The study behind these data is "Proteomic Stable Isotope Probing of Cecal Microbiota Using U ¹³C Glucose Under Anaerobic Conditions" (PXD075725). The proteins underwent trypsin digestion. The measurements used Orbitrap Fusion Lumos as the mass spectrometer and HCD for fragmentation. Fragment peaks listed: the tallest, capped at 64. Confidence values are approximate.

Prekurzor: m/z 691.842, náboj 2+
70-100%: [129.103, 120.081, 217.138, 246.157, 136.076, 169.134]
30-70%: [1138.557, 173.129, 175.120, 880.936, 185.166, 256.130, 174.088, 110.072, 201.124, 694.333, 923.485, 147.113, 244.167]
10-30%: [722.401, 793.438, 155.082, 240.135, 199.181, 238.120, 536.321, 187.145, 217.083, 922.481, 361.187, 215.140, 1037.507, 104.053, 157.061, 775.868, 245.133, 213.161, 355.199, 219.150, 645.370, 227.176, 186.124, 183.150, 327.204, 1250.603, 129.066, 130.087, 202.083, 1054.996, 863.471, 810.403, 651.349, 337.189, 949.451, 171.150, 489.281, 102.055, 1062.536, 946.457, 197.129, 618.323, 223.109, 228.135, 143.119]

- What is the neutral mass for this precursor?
  The m/z less the proton mass (1.00728), all multiplied by 2, is 1381.669 Da.

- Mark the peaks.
  102.055 = imm E, 104.053 = imm M, 136.076 = imm Y, 175.120 = y1, 217.138 = a2, 245.133 = b2, 536.321 = y4, 722.401 = y5, 793.438 = y6, 922.481 = y7, 1037.507 = y8, 1138.557 = y9

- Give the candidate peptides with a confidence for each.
  IMTDEAWYVVR
P(correct): 99%

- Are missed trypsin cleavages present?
  No, none.

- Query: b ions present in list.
  b2.